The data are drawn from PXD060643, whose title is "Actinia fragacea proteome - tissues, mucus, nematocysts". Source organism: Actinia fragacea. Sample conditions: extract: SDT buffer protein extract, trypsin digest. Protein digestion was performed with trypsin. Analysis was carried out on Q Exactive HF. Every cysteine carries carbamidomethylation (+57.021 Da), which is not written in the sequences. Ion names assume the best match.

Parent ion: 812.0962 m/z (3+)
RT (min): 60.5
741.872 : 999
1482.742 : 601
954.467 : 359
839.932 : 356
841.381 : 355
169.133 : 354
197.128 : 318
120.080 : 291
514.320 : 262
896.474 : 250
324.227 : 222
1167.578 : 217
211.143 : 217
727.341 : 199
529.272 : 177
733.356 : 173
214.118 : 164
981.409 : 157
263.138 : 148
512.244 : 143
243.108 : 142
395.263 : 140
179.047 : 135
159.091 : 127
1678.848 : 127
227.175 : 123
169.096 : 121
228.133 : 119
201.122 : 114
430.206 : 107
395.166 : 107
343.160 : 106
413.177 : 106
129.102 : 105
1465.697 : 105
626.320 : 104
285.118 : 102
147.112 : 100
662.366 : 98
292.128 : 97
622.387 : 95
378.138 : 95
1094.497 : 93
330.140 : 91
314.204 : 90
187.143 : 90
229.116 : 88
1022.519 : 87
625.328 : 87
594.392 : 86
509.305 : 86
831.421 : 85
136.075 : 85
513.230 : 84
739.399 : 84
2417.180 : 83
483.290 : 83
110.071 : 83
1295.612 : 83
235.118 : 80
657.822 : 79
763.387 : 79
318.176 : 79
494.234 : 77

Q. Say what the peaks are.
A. 147.112 y1 | 318.176 y3 | 727.341 y8 | 841.381 y9 | 954.467 y10 | 1167.578 y12 | 657.822 y13++ | 1482.742 y15 | 741.872 y15++ | 1678.848 y17 | 839.932 y17++ | 896.474 y18++ | 243.108 b3 | 330.140 b4 | 129.102 y1-H2O | 1465.697 y15-NH3 | 733.356 y15-NH3++ | 831.421 y17-NH3++ | 413.177 b5-H2O | 512.244 b6-H2O | 513.230 b6-NH3 | 625.328 b7-H2O | 626.320 b7-NH3 | 739.399 b8-NH3 | 169.096 internal PA | 169.133 internal PV-CO | 197.128 internal PV | 201.122 internal TV | 211.143 internal LP | 214.118 internal NV | 227.175 internal IL | 228.133 internal IN | 314.204 internal TVI | 324.227 internal ILP | 430.206 internal PAFN | 529.272 internal PAFNV | 110.071 immonium H | 120.080 immonium F

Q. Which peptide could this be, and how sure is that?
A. AGNSTVILPVPAFNVINGGSHAGNK
Conf.: very high, 99%